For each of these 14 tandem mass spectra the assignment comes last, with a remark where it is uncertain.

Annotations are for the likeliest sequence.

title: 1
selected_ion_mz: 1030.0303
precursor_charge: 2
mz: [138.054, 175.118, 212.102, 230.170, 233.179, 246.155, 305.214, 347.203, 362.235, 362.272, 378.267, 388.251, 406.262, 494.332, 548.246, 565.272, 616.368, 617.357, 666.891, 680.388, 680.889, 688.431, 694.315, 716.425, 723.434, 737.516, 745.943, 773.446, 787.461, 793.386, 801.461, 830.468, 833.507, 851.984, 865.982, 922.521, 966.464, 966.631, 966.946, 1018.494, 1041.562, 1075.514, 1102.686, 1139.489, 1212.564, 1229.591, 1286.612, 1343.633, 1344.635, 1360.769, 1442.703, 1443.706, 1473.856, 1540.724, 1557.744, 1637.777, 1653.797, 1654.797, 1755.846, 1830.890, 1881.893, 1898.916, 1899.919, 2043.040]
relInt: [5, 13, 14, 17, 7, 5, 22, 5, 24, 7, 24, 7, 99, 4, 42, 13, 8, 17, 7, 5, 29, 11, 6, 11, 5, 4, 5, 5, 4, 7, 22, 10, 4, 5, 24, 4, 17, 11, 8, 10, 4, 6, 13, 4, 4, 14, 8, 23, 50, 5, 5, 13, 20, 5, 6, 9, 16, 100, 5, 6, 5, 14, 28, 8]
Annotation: 175.118 y1, 246.155 y2, 347.203 y3, 565.272 y4, 694.315 y5, 793.386 y6, 1018.494 y8, 1075.514 y9, 1229.591 y11, 1286.612 y12, 1343.633 y13, 1442.703 y14, 1653.797 y16, 406.262 b1, 617.357 b3, 716.425 b4, 773.446 b5, 830.468 b6, 1041.562 b9, 548.246 y4-NH3, 1212.564 y11-NH3, 378.267 a1, 688.431 a4, 212.102 internal GGP, 305.214 cleaved tag
Match: (tmtpro)-TPNVGGPGGPQVEW(diox)TAR, probability 0.90

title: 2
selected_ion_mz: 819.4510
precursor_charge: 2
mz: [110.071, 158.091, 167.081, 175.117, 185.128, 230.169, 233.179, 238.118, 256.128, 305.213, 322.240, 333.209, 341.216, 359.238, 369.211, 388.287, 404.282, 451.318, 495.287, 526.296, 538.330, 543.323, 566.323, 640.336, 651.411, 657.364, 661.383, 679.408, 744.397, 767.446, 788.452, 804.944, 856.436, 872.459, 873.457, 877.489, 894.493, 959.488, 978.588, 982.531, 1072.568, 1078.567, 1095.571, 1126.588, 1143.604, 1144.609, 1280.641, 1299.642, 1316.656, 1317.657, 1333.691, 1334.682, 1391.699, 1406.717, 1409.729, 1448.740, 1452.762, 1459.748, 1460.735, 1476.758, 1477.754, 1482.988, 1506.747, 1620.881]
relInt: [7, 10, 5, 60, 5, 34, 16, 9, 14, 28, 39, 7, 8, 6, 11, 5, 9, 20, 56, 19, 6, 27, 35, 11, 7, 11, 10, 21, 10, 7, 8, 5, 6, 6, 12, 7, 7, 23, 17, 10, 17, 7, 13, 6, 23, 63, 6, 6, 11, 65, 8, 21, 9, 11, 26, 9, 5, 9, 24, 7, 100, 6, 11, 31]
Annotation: 175.117 y1, 359.238 y3, 543.323 y5, 657.364 y6, 744.397 y7, 872.459 y8, 959.488 y9, 1072.568 y10, 1143.604 y11, 495.287 b1, 566.323 b2, 679.408 b3, 894.493 b5, 1095.571 b7, 158.091 y1-NH3, 526.296 y5-NH3, 640.336 y6-NH3, 1126.588 y11-NH3, 538.330 a2, 651.411 a3, 238.118 internal PSA-H2O, 256.128 internal PSA, 369.211 internal PSAL, 305.213 cleaved tag
Match: (tmtpro)-W(kyn)ALSQSNPSALR, probability 0.90

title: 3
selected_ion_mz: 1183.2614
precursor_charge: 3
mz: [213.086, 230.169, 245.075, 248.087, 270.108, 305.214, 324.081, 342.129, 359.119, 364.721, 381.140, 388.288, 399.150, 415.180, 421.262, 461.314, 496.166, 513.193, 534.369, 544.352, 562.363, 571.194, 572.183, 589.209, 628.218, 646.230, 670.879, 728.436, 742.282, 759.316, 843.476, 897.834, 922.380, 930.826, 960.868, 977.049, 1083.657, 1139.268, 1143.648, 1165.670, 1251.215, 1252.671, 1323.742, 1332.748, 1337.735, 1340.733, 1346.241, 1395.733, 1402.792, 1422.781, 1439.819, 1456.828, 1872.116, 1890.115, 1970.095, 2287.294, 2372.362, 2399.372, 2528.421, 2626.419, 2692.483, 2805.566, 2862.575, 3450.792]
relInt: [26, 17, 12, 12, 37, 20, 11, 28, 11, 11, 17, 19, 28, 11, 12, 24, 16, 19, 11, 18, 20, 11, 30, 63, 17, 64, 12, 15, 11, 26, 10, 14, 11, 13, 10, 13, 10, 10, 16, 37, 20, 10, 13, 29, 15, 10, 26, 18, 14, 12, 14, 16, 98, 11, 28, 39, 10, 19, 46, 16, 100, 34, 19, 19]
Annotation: 248.087 y2, 589.209 y5, 646.230 y6, 759.316 y7, 922.380 y8, 461.314 b1, 562.363 b2, 1970.095 b11, 2626.419 b17, 359.119 y3-H2O, 571.194 y5-H2O, 572.183 y5-NH3, 628.218 y6-H2O, 742.282 y7-NH3, 544.352 b2-H2O, 728.436 b4-H3PO4, 364.721 b4-H3PO4++, 421.262 b5-H3PO4++, 1083.657 b7-H3PO4, 670.879 b9-H3PO4++, 1439.819 b10-H3PO4, 1872.116 b11-H3PO4, 1143.648 b15-H3PO4++, 2399.372 b16-H3PO4, 2528.421 b17-H3PO4, 1346.241 b18-H3PO4++, 1402.792 b19-H3PO4++, 534.369 a2, 213.086 internal PD, 245.075 internal DE, 270.108 internal GPD, 342.129 internal PDE, 399.150 internal GPDE, 415.180 internal PSTE, 305.214 cleaved tag
Match: (tmtpro)-RTPS(ph)LLEQEVK(tmtpro)PSTELEYLGPDEND, probability 0.90; else (tmtpro)-RT(ph)PSLLEQEVK(tmtpro)PSTELEYLGPDEND, probability 0.05
These differ only in where the modification sits.

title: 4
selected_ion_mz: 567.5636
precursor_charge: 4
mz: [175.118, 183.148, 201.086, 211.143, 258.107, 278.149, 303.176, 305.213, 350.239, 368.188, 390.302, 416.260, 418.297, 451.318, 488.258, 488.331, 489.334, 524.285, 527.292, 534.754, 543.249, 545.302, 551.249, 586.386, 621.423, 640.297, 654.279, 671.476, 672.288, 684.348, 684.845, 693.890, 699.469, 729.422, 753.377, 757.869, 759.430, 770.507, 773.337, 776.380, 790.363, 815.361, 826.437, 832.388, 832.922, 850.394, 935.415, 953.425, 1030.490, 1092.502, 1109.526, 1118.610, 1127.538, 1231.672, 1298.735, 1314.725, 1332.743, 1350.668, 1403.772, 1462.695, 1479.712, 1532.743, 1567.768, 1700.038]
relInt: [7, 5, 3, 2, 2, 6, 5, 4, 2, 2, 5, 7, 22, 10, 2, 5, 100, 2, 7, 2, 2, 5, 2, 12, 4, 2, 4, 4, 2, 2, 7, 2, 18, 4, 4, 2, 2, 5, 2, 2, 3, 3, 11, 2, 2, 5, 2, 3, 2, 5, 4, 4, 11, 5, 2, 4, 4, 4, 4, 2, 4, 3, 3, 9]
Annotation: 175.118 y1, 303.176 y2, 416.260 y3, 640.297 y5, 753.377 y6, 1030.490 y8, 1127.538 y9, 684.845 y12++, 418.297 b1, 489.334 b2, 586.386 b3, 699.469 b4, 770.507 b5, 551.249 y4-H2O, 368.188 y6-H2O++, 850.394 y7-NH3, 1109.526 y9-H2O, 1350.668 y12-H2O, 1479.712 y13-H2O, 390.302 a1, 671.476 a4, 183.148 internal PL-CO, 201.086 internal AE, 211.143 internal PL, 258.107 internal AEG, 305.213 cleaved tag
Match: (tmtpro)-IAPLAEGALPYNLAELQR with an aluminium ion in place of three protons (+23.958 Da) (unlocalised), probability 0.90

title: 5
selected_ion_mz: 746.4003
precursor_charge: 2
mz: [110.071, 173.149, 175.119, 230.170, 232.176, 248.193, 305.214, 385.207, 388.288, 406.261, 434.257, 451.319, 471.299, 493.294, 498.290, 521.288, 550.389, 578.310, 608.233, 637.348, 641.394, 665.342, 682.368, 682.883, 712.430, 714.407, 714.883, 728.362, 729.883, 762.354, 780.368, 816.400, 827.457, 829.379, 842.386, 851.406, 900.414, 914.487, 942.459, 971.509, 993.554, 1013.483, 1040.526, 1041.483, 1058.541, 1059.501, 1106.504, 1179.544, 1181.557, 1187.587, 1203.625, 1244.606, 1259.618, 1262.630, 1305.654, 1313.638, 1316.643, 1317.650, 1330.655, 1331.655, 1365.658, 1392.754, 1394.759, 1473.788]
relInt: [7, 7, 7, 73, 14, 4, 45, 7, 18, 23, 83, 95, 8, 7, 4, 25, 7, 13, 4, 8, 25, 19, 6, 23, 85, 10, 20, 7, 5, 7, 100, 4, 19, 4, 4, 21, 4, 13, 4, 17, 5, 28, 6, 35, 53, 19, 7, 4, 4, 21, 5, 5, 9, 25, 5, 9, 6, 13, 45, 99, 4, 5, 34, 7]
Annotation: 451.319 y1, 641.394 y2, 712.430 y3, 827.457 y4, 914.487 y5, 971.509 y6, 1058.541 y7, 434.257 b1, 521.288 b2, 578.310 b3, 665.342 b4, 780.368 b5, 851.406 b6, 1041.483 b7, 1040.526 y7-H2O, 762.354 b5-H2O, 406.261 a1, 493.294 a2, 637.348 a4, 1013.483 a7, 305.214 cleaved tag
Match: (tmtpro)-ESGSDAW(kyn)K(tmtpro), probability 0.90

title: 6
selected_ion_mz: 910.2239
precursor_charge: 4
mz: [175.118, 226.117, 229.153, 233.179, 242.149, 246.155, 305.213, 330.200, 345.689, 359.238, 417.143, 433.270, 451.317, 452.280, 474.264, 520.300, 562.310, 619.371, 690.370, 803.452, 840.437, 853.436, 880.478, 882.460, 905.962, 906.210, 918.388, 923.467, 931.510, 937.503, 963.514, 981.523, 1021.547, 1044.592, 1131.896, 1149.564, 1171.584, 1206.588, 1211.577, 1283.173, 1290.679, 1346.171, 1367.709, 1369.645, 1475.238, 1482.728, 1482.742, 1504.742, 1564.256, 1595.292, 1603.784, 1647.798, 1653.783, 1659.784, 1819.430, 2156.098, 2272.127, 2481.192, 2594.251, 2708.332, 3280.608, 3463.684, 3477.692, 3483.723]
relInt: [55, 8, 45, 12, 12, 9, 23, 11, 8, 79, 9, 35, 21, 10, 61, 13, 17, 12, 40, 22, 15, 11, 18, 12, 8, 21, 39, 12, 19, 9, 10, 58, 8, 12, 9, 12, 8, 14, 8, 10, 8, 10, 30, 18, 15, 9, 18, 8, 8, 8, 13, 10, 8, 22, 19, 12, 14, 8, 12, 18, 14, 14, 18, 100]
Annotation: 175.118 y1, 246.155 y2, 359.238 y3, 474.264 y4, 1367.709 y8, 1482.742 y9, 2481.192 y17, 2594.251 y18, 433.270 b1, 562.310 b2, 690.370 b3, 803.452 b4, 931.510 b5, 1044.592 b6, 2156.098 b15, 918.388 y7-NH3, 905.962 p-NH3++++, 1819.430 p++, 305.213 cleaved tag, 906.210 p-NH3++++ isotope
Match: (tmtpro)-QEQLQLINNQLREEDDK(tmtpro)W(diox)QDDLAR, probability 0.85

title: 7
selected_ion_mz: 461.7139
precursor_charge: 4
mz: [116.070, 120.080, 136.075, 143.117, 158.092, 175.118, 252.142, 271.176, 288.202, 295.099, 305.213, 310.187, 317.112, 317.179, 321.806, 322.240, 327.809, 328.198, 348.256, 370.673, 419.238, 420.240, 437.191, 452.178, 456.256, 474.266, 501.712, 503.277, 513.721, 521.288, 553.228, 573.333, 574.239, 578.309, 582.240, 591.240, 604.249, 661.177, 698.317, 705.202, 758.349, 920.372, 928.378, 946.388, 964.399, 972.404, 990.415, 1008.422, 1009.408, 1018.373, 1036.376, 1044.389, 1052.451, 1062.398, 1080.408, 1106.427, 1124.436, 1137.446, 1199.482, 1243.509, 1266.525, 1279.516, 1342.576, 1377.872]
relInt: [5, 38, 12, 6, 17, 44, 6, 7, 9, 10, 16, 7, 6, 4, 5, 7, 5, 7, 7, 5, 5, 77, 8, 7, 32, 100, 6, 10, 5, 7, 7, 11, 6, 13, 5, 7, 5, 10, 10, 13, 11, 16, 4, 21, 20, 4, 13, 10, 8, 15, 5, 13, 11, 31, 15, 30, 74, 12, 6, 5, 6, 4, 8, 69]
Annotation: 175.118 y1, 288.202 y2, 474.266 y4, 573.333 y5, 437.191 y7++, 501.712 y8++, 1266.525 y10, 420.240 b1, 521.288 b2, 578.309 b3, 1124.436 b7, 158.092 y1-NH3, 271.176 y2-NH3, 328.198 y3-NH3, 456.256 y4-H2O, 574.239 y9-H2O++, 503.277 b2-H2O, 1106.427 b7-H2O, 120.080 immonium F, 136.075 immonium Y, 305.213 cleaved tag
Match: (tmtpro)-DTGTYEDFVEGLR and a calcium ion in place of two protons (+37.947 Da), position not fixed by the fragments, probability 0.90

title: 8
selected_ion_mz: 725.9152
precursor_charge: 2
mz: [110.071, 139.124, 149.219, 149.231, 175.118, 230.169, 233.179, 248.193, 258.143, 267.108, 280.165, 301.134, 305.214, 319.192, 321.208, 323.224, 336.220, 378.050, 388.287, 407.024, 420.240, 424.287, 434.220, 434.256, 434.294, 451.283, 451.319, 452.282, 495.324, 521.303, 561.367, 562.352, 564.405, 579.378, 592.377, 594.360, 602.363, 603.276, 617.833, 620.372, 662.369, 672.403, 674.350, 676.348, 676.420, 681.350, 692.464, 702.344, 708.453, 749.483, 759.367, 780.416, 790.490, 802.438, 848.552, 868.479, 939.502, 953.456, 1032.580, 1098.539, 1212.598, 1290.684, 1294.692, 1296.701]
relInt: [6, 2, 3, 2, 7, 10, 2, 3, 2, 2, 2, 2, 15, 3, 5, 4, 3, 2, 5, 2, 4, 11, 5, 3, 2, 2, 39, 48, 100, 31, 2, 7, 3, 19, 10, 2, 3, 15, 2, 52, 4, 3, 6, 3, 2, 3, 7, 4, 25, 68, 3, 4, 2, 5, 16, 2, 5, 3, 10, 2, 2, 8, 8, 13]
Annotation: 451.319 y1, 579.378 y2, 692.464 y3, 749.483 y4, 848.552 y5, 452.282 b1, 603.276 b2, 702.344 b3, 759.367 b4, 434.294 y1-NH3, 561.367 y2-H2O, 562.352 y2-NH3, 424.287 a1, 674.350 a3, 305.214 cleaved tag
Match: [+304.2071]-FC[+47.9847]VGLQK[+304.2071], probability 0.40

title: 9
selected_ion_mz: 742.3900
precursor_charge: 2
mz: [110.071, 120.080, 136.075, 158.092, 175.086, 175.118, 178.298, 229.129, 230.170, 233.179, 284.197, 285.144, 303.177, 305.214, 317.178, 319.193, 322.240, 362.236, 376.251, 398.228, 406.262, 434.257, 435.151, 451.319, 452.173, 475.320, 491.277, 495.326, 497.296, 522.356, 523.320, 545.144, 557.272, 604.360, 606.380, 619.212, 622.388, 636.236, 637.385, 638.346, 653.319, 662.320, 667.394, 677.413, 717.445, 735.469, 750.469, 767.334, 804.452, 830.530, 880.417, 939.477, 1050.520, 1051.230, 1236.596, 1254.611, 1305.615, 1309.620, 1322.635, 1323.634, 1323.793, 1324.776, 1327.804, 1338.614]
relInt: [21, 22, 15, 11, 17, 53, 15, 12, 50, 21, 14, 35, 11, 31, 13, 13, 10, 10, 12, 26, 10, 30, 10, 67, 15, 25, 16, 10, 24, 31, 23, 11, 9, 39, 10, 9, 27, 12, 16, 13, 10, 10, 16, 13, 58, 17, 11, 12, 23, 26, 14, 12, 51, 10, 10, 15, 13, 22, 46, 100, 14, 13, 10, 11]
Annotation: 175.118 y1, 303.177 y2, 452.173 y3, 767.334 y5, 880.417 y6, 1050.520 y8, 434.257 b1, 491.277 b2, 604.360 b3, 717.445 b4, 830.530 b5, 158.092 y1-NH3, 435.151 y3-NH3, 636.236 y4-H2O, 406.262 a1, 284.197 internal GLL, 305.214 cleaved tag
Match: [+304.2071]-EGLLLW[+15.9949]C[+45.9877]QR, probability 0.40

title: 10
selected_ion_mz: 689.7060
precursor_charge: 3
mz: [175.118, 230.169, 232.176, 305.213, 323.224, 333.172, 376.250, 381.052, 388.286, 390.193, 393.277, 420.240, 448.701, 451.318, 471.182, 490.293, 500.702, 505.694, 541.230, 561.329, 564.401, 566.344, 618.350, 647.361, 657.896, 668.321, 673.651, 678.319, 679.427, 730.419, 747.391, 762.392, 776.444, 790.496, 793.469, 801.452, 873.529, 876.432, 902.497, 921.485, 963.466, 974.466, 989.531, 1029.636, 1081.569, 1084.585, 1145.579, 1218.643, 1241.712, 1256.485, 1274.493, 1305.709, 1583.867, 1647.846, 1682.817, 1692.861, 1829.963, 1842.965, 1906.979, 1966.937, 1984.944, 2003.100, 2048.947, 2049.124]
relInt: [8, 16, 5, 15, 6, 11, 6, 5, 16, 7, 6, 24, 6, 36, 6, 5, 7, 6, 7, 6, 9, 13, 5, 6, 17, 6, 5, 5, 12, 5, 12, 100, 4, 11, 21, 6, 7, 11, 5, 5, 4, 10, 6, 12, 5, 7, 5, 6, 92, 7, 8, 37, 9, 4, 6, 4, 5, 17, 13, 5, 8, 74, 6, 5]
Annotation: 451.318 y1, 564.401 y2, 790.496 y4, 1305.709 y8, 420.240 b1, 647.361 b3, 762.392 b4, 974.466 b6, 873.529 y5-CH4SO, 1029.636 y6-CH4SO, 1241.712 y8-CH4SO, 1583.867 y11-CH4SO, 305.213 cleaved tag
Match: (tmtpro)-N(deam)NLDPDRM(ox)PEIK(tmtpro), probability 0.95

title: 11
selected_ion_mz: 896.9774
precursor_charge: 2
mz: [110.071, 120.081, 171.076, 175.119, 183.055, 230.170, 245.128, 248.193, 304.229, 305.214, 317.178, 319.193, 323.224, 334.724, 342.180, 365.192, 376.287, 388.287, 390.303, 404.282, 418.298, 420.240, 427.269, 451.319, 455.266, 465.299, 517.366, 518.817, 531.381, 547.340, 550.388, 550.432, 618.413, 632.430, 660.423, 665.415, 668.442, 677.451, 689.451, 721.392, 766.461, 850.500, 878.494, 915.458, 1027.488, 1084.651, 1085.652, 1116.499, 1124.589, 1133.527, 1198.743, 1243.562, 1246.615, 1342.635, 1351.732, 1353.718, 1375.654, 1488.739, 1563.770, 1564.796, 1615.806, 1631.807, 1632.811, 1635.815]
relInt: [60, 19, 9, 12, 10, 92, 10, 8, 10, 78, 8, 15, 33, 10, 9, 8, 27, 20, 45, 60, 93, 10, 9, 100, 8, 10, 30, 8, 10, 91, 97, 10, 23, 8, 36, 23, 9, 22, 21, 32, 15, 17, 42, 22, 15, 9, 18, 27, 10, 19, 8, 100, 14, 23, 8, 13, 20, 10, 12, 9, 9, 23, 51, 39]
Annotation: 451.319 y1, 550.388 y2, 665.415 y3, 766.461 y4, 915.458 y5, 1133.527 y6, 1246.615 y7, 1375.654 y8, 418.298 b1, 547.340 b2, 660.423 b3, 878.494 b4, 1027.488 b5, 1243.562 b7, 1342.635 b8, 1116.499 y6-NH3, 390.303 a1, 632.430 a3, 850.500 a4, 305.214 cleaved tag
Match: [+304.2071]-LELW[+31.9898]C[+45.9877]TDVK[+304.2071], probability 0.40

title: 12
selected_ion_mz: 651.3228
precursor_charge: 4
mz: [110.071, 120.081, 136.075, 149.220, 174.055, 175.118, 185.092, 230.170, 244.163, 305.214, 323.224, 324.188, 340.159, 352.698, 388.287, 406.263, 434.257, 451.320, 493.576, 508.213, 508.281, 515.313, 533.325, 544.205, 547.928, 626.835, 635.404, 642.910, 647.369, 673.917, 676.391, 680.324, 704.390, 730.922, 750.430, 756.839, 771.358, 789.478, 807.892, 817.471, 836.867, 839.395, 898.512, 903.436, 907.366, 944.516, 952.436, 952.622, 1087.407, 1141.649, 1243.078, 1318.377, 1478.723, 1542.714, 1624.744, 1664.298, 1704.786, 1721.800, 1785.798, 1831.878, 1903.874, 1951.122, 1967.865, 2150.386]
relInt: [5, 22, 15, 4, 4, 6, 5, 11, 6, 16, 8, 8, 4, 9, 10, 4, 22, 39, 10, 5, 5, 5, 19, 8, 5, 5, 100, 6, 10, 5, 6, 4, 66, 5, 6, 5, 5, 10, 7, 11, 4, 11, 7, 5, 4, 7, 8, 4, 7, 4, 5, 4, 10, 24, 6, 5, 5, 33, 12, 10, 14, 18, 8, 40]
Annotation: 451.320 y1, 635.404 y3, 750.430 y4, 1785.798 y12, 434.257 b1, 533.325 b2, 647.369 b3, 704.390 b4, 817.471 b5, 1542.714 b11, 1967.865 b14, 1624.744 y11-CH4SO, 1721.800 y12-CH4SO, 515.313 b2-H2O, 1903.874 b14-CH4SO, 406.263 a1, 676.391 a4, 789.478 a5, 185.092 internal PS, 120.081 immonium F, 136.075 immonium Y, 305.214 cleaved tag
Match: (tmtpro)-EVNGLPIM(ox)ESNYFDPSK(tmtpro) + a calcium ion in place of two protons (+37.947 Da) (site open), probability 0.60; else (tmtpro)-EVNGLP(ox)IMESNYFDPSK(tmtpro) with a calcium ion in place of two protons (+37.947 Da) (unlocalised), probability 0.25
These differ only in where the modification sits.

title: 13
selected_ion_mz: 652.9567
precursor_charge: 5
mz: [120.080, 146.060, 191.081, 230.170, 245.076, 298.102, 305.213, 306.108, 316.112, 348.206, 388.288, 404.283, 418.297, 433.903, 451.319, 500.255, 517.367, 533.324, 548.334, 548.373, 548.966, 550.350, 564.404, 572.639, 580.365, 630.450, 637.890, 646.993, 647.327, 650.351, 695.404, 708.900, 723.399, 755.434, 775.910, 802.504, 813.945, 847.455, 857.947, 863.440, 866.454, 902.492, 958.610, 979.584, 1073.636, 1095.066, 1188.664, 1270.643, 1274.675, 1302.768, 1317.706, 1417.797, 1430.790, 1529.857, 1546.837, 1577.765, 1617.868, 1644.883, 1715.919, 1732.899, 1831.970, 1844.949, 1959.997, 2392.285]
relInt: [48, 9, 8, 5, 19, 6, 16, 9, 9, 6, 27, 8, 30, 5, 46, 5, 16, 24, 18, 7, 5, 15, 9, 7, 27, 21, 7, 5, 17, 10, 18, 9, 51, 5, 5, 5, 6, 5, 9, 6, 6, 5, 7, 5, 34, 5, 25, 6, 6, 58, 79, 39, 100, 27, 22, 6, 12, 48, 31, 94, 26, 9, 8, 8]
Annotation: 451.319 y1, 564.404 y2, 802.504 y4, 958.610 y5, 1073.636 y6, 1188.664 y7, 1317.706 y8, 1430.790 y9, 1529.857 y10, 1644.883 y11, 548.966 y11+++, 1715.919 y12, 572.639 y12+++, 1844.949 y13, 1959.997 y14, 2392.285 y15, 418.297 b1, 533.324 b2, 650.351 y8-H2O++, 813.945 y11-H2O++, 1270.643 b16-NH3++, 245.076 internal DE, 298.102 internal DEA-H2O, 316.112 internal DEA, 548.334 internal K(tmtpro)D, 695.404 internal FK(tmtpro)D, 120.080 immonium F, 305.213 cleaved tag
Match: (tmtpro)-IDWFK(tmtpro)DEADVLEDDRTHIK(tmtpro) isolated at M+3, probability 0.90

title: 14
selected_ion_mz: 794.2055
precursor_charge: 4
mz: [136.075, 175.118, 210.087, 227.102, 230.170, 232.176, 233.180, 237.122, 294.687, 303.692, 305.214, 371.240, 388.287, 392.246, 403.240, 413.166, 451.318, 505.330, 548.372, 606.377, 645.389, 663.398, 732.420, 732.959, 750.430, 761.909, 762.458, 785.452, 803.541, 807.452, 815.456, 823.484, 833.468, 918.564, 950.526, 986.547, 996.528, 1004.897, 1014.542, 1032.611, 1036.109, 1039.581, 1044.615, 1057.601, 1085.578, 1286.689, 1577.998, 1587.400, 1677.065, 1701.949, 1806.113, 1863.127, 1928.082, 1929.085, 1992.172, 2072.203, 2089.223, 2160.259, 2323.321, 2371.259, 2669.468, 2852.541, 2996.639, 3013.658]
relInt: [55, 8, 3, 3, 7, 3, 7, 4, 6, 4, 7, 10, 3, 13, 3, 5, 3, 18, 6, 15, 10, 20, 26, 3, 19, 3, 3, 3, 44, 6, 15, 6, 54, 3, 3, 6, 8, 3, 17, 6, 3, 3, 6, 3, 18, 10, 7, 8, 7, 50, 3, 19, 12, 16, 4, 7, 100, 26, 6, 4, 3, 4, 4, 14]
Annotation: 175.118 y1, 371.240 y3, 803.541 y4, 918.564 y5, 1032.611 y6, 732.959 y7++, 1577.998 y8, 1677.065 y9, 1806.113 y10, 1863.127 y11, 1992.172 y12, 2089.223 y13, 2160.259 y14, 2323.321 y15, 2669.468 y19, 392.246 b1, 505.330 b2, 606.377 b3, 663.398 b4, 750.430 b5, 1014.542 b7, 1085.578 b8, 2371.259 b17, 2072.203 y13-NH3, 1036.109 y13-H2O++, 645.389 b4-H2O, 732.420 b5-H2O, 833.468 b6-H2O, 996.528 b7-H2O, 986.547 a7, 1587.400 p++, 227.102 internal PE, 413.166 internal PEGE, 136.075 immonium Y, 305.214 cleaved tag
Match: (tmtpro)-SITGSTYAPEGEVLK(tmtpro)NDK(tmtpro)PVR, probability 0.99

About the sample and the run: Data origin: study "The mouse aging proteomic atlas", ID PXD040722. The sample was sourced from Mus musculus. Peptides were produced with trypsin as the protease. MS used: Orbitrap Fusion Lumos.